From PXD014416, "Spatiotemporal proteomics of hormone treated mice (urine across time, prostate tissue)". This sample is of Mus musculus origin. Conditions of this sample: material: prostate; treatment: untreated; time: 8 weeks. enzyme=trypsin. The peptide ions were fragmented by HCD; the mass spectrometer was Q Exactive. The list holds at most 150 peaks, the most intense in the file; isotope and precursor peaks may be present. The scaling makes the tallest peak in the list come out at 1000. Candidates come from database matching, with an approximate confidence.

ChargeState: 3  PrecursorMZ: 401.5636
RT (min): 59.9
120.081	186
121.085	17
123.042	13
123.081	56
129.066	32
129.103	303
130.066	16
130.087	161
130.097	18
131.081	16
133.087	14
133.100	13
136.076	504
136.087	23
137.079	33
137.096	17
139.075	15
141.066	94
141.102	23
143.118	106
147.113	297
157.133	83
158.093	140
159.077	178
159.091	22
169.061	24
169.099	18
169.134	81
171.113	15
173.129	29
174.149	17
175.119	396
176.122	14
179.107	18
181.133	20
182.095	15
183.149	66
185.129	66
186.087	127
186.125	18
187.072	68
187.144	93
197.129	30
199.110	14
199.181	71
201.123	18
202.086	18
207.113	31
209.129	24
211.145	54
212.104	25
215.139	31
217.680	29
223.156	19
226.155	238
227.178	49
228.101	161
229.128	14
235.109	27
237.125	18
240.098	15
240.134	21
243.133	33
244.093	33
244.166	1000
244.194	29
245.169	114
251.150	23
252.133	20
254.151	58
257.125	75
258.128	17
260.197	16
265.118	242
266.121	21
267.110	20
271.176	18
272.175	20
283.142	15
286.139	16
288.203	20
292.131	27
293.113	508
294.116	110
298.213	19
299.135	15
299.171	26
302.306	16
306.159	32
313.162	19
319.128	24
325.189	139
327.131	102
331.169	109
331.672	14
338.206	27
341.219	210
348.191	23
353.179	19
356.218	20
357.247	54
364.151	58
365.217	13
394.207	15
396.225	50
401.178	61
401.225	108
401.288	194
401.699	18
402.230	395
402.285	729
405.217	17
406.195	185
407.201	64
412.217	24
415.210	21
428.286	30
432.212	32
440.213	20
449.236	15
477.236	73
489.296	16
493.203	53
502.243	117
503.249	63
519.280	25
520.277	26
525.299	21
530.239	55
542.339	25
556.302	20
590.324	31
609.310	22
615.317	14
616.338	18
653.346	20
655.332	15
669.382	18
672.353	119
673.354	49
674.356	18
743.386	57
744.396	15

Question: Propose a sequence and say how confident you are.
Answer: YEILAANAIPK
Probability correct: 99%
Other contenders: n/a

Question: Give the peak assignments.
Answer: 147.113 -> y1, 244.166 -> y2, 357.247 -> y3, 428.286 -> y4, 542.339 -> y5, 293.113 -> b2, 406.195 -> b3, 519.280 -> b4, 590.324 -> b5, 129.103 -> y1-H2O, 130.087 -> y1-NH3, 226.155 -> y2-H2O, 525.299 -> y5-NH3, 265.118 -> a2, 257.125 -> internal-AAN, 298.213 -> internal-ILA, 299.171 -> internal-NAI, 338.206 -> internal-EIL-H2O, 356.218 -> internal-EIL, 396.225 -> internal-NAIP, 136.076 -> immonium Y, 137.079 -> immonium Y 13C, 245.169 -> y2 13C, 258.128 -> internal-AAN 13C, 266.121 -> a2 13C, 294.116 -> b2 13C, 407.201 -> b3 13C

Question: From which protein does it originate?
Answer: Myosin-11 (Myh11, O08638), residues 728 to 738.

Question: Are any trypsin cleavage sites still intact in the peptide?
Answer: Missed sites: 0.

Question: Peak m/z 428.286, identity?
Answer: Peak m/z 428.286 -> y4: the last 4 residues (AIPK), charge 1+.